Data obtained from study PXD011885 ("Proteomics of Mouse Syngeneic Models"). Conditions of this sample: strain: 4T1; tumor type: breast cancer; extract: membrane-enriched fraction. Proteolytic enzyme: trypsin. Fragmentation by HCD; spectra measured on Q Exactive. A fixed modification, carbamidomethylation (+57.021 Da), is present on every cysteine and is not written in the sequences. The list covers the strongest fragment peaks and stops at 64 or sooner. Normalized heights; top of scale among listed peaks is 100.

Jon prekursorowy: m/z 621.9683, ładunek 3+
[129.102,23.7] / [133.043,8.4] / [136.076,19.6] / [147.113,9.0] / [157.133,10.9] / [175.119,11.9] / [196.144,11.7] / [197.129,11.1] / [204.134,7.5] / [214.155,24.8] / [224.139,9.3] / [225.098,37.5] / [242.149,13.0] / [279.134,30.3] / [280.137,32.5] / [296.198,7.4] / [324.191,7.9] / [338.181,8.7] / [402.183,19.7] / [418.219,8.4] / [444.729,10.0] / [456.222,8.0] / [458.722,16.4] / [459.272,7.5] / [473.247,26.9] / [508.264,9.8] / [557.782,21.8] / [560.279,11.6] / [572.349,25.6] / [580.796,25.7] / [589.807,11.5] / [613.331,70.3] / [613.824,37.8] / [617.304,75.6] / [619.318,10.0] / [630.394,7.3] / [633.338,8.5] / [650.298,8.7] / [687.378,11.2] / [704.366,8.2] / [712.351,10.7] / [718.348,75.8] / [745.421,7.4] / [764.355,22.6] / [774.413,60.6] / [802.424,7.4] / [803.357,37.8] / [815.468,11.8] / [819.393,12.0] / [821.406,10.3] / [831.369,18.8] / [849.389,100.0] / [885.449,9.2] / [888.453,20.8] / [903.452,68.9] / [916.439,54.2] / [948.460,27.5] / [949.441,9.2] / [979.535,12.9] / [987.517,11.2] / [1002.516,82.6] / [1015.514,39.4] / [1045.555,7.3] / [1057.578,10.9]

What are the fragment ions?
* 175.119 = y(1)
* 473.247 = y(4)
* 560.279 = y(5)
* 617.304 = y(6)
* 718.348 = y(7)
* 849.389 = y(8)
* 948.460 = y(9)
* 418.219 = b(3)
* 803.357 = b(6)
* 402.183 = b(6)(2+)
* 916.439 = b(7)
* 458.722 = b(7)(2+)
* 1015.514 = b(8)
* 508.264 = b(8)(2+)
* 456.222 = y(4)-17
* 831.369 = y(8)-18
* 888.453 = a(7)
* 987.517 = a(8)
* 133.043 = immonium C(cam)

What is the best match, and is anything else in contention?
1) NFRPQCLVMTGSPNSR (prob. 99%)

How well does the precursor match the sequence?
The error is -2.6 ppm relative to the theoretical m/z of 621.9699.

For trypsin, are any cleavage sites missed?
There are none.

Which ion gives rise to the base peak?
m/z 849.389 is assigned as y(8), that is, the last 8 residues (MTGSPNSR), charge 1+.